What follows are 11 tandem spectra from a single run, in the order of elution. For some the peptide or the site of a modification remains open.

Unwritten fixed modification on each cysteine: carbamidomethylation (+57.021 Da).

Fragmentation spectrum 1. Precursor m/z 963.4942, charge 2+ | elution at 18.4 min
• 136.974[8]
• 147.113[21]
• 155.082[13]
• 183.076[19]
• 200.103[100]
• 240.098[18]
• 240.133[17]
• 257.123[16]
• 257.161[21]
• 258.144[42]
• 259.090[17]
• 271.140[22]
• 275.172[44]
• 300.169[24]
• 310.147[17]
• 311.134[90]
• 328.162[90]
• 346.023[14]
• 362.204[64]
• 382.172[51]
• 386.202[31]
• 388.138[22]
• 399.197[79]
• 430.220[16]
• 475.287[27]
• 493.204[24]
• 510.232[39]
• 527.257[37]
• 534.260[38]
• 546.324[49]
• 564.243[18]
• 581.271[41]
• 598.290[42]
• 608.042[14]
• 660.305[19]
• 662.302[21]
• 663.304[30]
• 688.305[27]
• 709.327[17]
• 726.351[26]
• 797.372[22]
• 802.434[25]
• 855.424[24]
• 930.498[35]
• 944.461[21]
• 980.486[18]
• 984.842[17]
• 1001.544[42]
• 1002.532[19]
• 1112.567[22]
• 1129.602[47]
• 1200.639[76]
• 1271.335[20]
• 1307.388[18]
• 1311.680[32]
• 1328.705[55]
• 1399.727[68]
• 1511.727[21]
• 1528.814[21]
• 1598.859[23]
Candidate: AQQAQAQAQAQQQALSQK (0.99)
Mass error: +1.2 ppm; Share of listed intensity explained: 72%
Fragment assignments: 200.103 -> b2 | 328.162 -> b3 | 311.134 -> b3-NH3 | 399.197 -> b4 | 1200.639 -> y11 | 1399.727 -> y13 | 362.204 -> y3 | 1328.705 -> y12 | 382.172 -> b4-NH3 | 546.324 -> y5 | 1129.602 -> y10 | 275.172 -> y2 | 598.290 -> b6 | 258.144 -> y2-NH3 | 1001.544 -> y9 | 581.271 -> b6-NH3 | 510.232 -> b5-NH3 | 527.257 -> b5 | 930.498 -> y8 | 1311.680 -> y12-NH3 | 475.287 -> y4 | 726.351 -> b7 | 802.434 -> y7 | 855.424 -> y16-NH3++ | 300.169 -> a3 | 271.140 -> AQA internal | 1112.567 -> y10-NH3 | 257.161 -> y2-H2O | 147.113 -> y1 | 183.076 -> b2-NH3 | 709.327 -> b7-NH3 | 310.147 -> b3-H2O | 257.123 -> QQ internal

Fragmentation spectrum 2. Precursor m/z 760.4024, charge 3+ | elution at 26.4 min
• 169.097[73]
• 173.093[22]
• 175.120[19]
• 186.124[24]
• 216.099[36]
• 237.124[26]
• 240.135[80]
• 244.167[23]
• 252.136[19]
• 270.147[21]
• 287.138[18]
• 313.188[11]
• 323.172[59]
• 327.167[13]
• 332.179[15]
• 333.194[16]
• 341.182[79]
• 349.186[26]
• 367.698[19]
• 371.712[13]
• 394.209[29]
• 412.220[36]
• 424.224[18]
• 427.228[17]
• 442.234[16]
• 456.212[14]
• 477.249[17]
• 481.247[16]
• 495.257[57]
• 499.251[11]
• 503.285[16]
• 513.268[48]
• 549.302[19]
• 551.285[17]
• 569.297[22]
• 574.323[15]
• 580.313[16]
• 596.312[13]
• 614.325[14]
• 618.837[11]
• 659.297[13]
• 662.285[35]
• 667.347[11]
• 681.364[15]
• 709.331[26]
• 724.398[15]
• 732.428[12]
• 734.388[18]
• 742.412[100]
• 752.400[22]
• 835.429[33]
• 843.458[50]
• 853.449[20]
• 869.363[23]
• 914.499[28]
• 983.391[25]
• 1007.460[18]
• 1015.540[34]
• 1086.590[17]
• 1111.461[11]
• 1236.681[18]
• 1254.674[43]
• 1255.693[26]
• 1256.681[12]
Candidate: ATPAATPAATATPAATATPAATGTPK (0.99)
Mass error: +2.1 ppm; Share of listed intensity explained: 63%
Fragment assignments: 742.412 -> y8 | 240.135 -> PAA internal | 341.182 -> b4 | 169.097 -> PA internal | 323.172 -> b4-H2O | 495.257 -> b6-H2O | 843.458 -> y9 | 513.268 -> b6 | 1254.674 -> y14 | 412.220 -> b5 | 1015.540 -> y11 | 835.429 -> y19++ | 394.209 -> b5-H2O | 914.499 -> y10 | 244.167 -> y2 | 752.400 -> b9 | 173.093 -> b2 | 270.147 -> b3 | 853.449 -> b10 | 252.136 -> b3-H2O | 734.388 -> b9-H2O | 1236.681 -> y14-H2O | 1086.590 -> y12 | 503.285 -> y5 | 574.323 -> y6 | 681.364 -> b8 | 724.398 -> y8-H2O | 371.712 -> y8++ | 313.188 -> a4 | 618.837 -> y14-H2O++ | 499.251 -> PAATGT internal

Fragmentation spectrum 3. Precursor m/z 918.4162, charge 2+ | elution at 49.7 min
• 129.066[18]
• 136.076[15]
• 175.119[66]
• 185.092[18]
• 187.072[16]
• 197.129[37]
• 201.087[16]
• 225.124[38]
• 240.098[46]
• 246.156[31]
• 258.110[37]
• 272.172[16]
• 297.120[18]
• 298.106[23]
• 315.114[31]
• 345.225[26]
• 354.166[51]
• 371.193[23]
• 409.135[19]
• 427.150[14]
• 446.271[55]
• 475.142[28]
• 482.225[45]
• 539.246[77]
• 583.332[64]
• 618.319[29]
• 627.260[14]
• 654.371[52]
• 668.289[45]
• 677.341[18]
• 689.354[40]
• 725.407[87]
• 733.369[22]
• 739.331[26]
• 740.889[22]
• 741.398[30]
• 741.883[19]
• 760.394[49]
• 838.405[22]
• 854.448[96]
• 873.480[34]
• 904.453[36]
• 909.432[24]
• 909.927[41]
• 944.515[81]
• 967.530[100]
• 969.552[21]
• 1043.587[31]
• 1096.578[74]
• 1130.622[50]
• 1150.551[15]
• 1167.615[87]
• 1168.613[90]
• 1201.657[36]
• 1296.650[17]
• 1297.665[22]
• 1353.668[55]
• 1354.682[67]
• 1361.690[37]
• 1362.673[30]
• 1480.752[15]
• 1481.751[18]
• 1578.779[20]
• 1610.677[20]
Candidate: CPGCCASVALAAGLSADR (0.99)
Mass error: +3.0 ppm; Share of listed intensity explained: 22%
Fragment assignments: 944.515 -> y10 | 175.119 -> y1 | 1130.622 -> y12 | 760.394 -> y8 | 689.354 -> y7 | 1361.690 -> y14 | 1201.657 -> y13 | 873.480 -> y9 | 315.114 -> b3 | 1043.587 -> y11 | 618.319 -> y6 | 475.142 -> b4 | 838.405 -> y17++

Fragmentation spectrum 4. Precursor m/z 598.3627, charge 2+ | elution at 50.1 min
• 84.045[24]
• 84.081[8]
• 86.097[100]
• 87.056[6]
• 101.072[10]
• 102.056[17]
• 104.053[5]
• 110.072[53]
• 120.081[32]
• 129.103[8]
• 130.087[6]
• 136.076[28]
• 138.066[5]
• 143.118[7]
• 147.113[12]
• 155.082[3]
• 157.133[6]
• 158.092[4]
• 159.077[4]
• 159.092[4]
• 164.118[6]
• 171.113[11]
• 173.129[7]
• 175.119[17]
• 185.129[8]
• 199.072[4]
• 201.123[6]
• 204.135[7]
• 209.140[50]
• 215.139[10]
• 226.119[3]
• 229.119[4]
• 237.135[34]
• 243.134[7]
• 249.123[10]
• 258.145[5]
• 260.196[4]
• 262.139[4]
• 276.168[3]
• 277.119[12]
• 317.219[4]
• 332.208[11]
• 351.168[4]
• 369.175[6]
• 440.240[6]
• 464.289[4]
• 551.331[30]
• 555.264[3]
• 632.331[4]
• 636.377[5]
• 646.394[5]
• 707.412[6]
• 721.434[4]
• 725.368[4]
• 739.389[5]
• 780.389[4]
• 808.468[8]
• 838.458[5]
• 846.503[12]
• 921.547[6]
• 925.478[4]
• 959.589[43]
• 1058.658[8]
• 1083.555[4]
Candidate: HVLSLSGLLTR (0.99)
Mass error: +2.0 ppm; Share of listed intensity explained: 49%
Fragment assignments: 86.097 -> imm. L/I | 110.072 -> imm. H | 209.140 -> a2 | 959.589 -> y9 | 237.135 -> b2 | 175.119 -> y1 | 846.503 -> y8 | 332.208 -> b3-H2O | 215.139 -> LT internal | 1058.658 -> y10 | 173.129 -> LS-CO internal | 201.123 -> LS internal | 258.145 -> LSG internal | 646.394 -> y6 | 158.092 -> y1-NH3 | 276.168 -> y2
Probably mixed in: LGTSMATAFLGK, charge 2, m/z 598.82; its peaks: 147.113 -> y1 | 171.113 -> b2 | 204.135 -> y2 | 317.219 -> y3 | 464.289 -> y4 | 707.412 -> y7 | 925.478 -> y9 | 1083.555 -> y11

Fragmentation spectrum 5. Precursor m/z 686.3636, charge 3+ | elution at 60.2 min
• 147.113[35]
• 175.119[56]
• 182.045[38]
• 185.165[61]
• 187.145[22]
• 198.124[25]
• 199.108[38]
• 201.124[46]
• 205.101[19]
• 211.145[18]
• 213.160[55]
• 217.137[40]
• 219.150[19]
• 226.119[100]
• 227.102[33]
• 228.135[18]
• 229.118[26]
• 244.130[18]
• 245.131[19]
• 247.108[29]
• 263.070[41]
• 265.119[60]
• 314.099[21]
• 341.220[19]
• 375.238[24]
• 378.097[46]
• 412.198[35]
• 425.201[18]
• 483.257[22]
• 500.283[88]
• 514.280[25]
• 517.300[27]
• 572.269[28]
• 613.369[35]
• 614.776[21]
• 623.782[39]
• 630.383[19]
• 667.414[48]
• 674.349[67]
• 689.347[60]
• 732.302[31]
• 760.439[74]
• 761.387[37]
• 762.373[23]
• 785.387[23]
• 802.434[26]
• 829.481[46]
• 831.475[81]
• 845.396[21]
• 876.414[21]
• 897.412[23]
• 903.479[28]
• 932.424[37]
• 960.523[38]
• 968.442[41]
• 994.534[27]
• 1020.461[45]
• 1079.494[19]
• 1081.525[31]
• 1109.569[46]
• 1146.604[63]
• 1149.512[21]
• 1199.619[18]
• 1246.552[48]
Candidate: VLLATLSIPEGSDSPSDLSR (0.90)
Mass error: +0.1 ppm; Share of listed intensity explained: 21%
Fragment assignments: 674.349 -> y6 | 185.165 -> a2 | 175.119 -> y1 | 213.160 -> b2 | 1246.552 -> y12 | 1020.461 -> y10 | 623.782 -> y12++ | 761.387 -> y7 | 375.238 -> y3 | 876.414 -> y8 | 1149.512 -> y11 | 614.776 -> y12-H2O++

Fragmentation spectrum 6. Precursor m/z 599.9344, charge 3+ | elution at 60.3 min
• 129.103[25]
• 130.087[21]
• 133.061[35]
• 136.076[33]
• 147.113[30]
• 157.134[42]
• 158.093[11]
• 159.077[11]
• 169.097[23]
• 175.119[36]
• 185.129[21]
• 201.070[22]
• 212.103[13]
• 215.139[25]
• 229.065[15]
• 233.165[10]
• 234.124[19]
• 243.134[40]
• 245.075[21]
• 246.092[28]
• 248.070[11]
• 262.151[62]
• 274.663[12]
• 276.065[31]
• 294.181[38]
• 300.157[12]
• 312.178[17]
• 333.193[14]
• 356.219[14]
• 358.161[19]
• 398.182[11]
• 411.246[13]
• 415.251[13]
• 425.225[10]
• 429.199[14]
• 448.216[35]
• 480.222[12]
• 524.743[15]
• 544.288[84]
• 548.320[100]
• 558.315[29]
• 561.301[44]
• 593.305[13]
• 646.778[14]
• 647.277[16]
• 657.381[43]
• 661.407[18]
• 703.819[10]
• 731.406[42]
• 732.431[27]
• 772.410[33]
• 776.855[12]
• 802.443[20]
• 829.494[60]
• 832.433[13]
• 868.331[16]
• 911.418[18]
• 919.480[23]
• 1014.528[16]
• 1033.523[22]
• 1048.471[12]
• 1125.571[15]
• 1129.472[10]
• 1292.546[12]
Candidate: MNFLDEHDEELMFK (0.90)
Mass error: +3.6 ppm; Share of listed intensity explained: 17%
Fragment assignments: 294.181 -> y2 | 147.113 -> y1 | 246.092 -> b2 | 129.103 -> y1-H2O | 130.087 -> y1-NH3 | 911.418 -> y7 | 647.277 -> y10++ isotope | 524.743 -> y8++ | 229.065 -> b2-NH3 | 646.778 -> y10++ | 1292.546 -> y10 | 776.855 -> y12++ | 1048.471 -> y8 | 425.225 -> y3
Probably mixed in: VDQHIGVTFAGLIADSR, charge 3, m/z 600.32; its peaks: 175.119 -> y1 | 262.151 -> y2 | 448.216 -> y4 | 480.222 -> b4 | 561.301 -> y5 | 593.305 -> b5 | 731.406 -> y7 | 802.443 -> y8 | 1125.571 -> b11

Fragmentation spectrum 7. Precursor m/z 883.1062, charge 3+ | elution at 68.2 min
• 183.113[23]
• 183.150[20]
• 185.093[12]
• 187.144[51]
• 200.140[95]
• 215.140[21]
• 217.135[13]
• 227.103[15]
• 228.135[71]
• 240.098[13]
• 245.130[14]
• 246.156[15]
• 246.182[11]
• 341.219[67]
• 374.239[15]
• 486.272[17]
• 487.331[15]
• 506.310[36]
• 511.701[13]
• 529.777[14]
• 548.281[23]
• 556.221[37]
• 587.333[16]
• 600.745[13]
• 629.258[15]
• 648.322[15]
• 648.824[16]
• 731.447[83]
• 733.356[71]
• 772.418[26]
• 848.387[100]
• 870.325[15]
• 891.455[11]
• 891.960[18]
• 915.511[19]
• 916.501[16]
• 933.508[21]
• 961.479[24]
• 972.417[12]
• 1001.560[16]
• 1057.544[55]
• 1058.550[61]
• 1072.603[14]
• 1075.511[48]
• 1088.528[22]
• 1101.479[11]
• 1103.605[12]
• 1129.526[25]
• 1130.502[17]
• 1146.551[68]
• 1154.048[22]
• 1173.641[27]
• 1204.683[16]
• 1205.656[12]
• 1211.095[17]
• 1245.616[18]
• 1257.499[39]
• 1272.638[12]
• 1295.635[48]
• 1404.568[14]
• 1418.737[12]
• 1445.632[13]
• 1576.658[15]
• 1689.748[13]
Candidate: NLLMSGYSPEHDVTGISDPFLQVK (0.90)
Mass error: -1.2 ppm; Share of listed intensity explained: 34%
Fragment assignments: 848.387 -> b8-H2O | 200.140 -> a2 | 731.447 -> y6 | 228.135 -> b2 | 341.219 -> b3 | 1088.528 -> y20++ | 1154.048 -> y21++ | 933.508 -> y8 | 891.960 -> y16++ isotope | 486.272 -> PFLQ internal | 374.239 -> y3 | 487.331 -> y4 | 1103.605 -> y10 | 1418.737 -> y13 | 246.182 -> y2 | 891.455 -> y16++

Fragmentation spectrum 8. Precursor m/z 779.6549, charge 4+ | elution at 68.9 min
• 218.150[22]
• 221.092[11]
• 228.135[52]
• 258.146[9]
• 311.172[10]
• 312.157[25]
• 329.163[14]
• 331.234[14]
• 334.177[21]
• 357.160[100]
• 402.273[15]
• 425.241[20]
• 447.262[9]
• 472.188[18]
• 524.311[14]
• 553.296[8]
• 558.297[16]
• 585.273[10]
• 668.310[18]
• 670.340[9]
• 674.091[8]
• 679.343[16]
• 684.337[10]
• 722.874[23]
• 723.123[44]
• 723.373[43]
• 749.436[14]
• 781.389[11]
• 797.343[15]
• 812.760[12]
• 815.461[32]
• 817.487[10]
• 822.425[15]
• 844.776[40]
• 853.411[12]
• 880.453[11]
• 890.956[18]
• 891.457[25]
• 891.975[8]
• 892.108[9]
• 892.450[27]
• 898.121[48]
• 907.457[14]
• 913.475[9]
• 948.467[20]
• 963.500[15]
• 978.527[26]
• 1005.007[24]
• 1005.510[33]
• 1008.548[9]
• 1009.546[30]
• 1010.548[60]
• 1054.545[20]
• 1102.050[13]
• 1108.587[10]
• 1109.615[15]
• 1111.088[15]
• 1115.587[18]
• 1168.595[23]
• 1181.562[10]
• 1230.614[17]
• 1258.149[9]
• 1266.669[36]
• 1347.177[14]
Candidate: INPVCPVDLVIDHSVQVDHYGNLEALAK (0.99)
Mass error: +3.1 ppm; Share of listed intensity explained: 67%
Fragment assignments: 357.160 -> PVC internal | 228.135 -> b2 | 898.121 -> y24+++ | 723.123 -> y26++++ isotope | 723.373 -> y26++++ 2nd isotope | 844.776 -> y23+++ | 1266.669 -> y23++ | 1005.510 -> y18++ isotope | 815.461 -> y8 | 978.527 -> y9 | 312.157 -> PVD internal | 891.457 -> y16++ isotope | 1005.007 -> y18++ | 1168.595 -> y21++ | 722.874 -> y26++++ | 218.150 -> y2 | 1054.545 -> y19++ | 948.467 -> y17++ | 425.241 -> PVDL internal | 472.188 -> CPVD internal | 668.310 -> PVCPVD internal | 890.956 -> y16++ | 1115.587 -> y10 | 1230.614 -> y11 | 558.297 -> y10++ | 1111.088 -> y20++ | 402.273 -> y4 | 822.425 -> y15++ | 963.500 -> y26+++ | 524.311 -> PVDLV internal | 331.234 -> y3 | 311.172 -> NPV internal | 670.340 -> y18+++ | 1258.149 -> y23-NH3++

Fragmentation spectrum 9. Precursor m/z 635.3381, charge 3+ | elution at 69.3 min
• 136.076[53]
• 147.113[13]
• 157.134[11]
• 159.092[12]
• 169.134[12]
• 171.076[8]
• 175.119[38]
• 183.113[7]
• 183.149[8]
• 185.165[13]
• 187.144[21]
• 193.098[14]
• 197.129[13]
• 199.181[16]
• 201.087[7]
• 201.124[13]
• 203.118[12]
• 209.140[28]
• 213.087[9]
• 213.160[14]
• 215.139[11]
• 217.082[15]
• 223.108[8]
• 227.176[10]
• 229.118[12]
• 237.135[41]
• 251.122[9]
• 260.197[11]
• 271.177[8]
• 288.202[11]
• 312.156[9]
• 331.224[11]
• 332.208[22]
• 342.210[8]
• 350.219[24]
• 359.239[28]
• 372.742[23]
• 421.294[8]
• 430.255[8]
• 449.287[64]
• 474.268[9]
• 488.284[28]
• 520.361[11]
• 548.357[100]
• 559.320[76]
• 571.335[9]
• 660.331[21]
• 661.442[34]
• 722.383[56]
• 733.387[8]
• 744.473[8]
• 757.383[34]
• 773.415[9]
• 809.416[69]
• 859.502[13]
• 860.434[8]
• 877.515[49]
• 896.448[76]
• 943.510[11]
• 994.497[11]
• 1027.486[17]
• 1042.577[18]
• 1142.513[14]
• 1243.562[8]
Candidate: HVLVVLTDMSSYAEALR (0.99)
Mass error: +2.7 ppm; Share of listed intensity explained: 76%
Fragment assignments: 548.357 -> b5 | 896.448 -> y8 | 559.320 -> y5 | 809.416 -> y7 | 449.287 -> b4 | 722.383 -> y6 | 136.076 -> imm. Y | 877.515 -> b8 | 237.135 -> b2 | 175.119 -> y1 | 661.442 -> b6 | 488.284 -> y4 | 209.140 -> a2 | 359.239 -> y3 | 350.219 -> b3 | 372.742 -> b7-H2O++ | 332.208 -> b3-H2O | 187.144 -> LT-CO internal | 1027.486 -> y9 | 217.082 -> TD internal | 213.160 -> VL internal | 1142.513 -> y10 | 197.129 -> LT-H2O internal | 185.165 -> VL-CO internal | 859.502 -> b8-H2O | 215.139 -> LT internal | 520.361 -> a5 | 331.224 -> b6++ | 288.202 -> y2 | 744.473 -> b7-H2O | 430.255 -> b8-H2O++ | 342.210 -> y3-NH3 | 421.294 -> a4 | 271.177 -> y2-NH3 | 1243.562 -> y11 | 201.087 -> AE internal

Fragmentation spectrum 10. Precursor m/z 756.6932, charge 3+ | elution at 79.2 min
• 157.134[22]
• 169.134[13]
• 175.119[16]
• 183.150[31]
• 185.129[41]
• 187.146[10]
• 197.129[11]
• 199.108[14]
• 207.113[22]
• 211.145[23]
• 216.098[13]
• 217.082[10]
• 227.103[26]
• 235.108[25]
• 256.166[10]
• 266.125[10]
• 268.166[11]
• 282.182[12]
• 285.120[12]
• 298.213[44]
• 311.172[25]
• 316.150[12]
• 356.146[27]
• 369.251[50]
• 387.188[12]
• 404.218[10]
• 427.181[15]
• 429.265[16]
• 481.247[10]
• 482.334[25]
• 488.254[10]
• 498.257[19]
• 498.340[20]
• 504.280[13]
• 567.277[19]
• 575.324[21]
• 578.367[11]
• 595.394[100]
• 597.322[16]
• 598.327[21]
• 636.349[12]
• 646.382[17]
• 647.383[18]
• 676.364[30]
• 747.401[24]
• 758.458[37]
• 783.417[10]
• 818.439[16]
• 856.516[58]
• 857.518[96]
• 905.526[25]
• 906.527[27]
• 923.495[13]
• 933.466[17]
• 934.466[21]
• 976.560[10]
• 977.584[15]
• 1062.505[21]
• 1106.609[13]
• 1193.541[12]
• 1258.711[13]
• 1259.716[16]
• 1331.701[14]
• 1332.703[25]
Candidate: GTGCVPLYNLMEDAATAEISR (0.90)
Mass error: +0.7 ppm; Share of listed intensity explained: 12%
Fragment assignments: 676.364 -> y6 | 747.401 -> y7 | 1062.505 -> y10 | 933.466 -> y9 | 175.119 -> y1 | 818.439 -> y8 | 504.280 -> y4 | 216.098 -> b3 | 1193.541 -> y11
Probably mixed in: AYVGEFPGIPEEAFYPPIIR, charge 3, m/z 755.73; its peaks: 235.108 -> b2 | 498.340 -> y4 | 595.394 -> y5 | 758.458 -> y6 | 905.526 -> y7 | 934.466 -> b9 | 976.560 -> y8 | 1331.701 -> y11

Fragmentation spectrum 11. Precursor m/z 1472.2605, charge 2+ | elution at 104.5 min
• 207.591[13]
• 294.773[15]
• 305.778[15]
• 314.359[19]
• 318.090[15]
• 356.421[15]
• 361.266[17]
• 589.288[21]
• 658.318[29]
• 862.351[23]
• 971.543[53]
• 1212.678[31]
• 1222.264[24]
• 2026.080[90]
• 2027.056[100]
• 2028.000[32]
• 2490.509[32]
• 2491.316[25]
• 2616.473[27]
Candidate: AFADALESIPMALAENSGLAPIDALSDLK (0.60)
Fragment assignments: 2026.080 -> y20 | 971.543 -> y9 | 1212.678 -> y12 | 589.288 -> b6

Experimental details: Peptides were generated by digestion with trypsin. MS2 fragmentation method: HCD.